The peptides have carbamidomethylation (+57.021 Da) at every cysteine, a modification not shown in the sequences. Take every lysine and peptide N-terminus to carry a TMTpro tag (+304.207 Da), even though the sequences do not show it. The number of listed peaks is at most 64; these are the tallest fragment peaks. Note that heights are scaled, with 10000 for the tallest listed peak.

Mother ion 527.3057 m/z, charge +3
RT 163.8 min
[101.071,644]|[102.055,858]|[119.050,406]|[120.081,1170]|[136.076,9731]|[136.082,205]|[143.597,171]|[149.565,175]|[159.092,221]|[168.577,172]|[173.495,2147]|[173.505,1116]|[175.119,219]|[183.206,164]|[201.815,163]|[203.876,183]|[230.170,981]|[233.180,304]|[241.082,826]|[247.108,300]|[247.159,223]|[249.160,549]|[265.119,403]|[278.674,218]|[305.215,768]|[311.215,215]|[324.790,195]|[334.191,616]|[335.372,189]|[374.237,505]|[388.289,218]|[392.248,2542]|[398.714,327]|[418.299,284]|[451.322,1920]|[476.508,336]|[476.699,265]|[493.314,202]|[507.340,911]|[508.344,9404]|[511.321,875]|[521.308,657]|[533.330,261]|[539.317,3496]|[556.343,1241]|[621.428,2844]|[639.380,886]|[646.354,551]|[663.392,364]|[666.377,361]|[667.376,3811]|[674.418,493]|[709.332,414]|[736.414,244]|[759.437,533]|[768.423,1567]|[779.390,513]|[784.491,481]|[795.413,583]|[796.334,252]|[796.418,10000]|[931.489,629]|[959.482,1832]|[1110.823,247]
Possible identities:
#1 SFQEYLGK (0.99)
Mods: only the fixed ones
Elemental formula: C61[13C]14H116N12[15N]4O20
Calculated mass: 1578.8903 Da
Precursor error: +3.1 ppm
Species: Mus musculus
Residues whose order the peaks leave open: none
Peak identities: y1 (451.322); y2 (508.344); y3 (621.428); y3^2 (311.215); y4 (784.491); b1 (392.248); b2 (539.317); b3 (667.376); b4 (796.418); b5 (959.482); b4-NH3 (779.390); a2 (511.321); a3 (639.380); a4 (768.423); a5 (931.489); imm. Q (101.071); imm. E (102.055); imm. F (120.081); imm. Y (136.076); cleaved tag (305.215)

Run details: The origin of the sample is Mus musculus. The digesting enzyme was trypsin. Fragmentation was carried out by HCD, with Orbitrap Fusion as the instrument.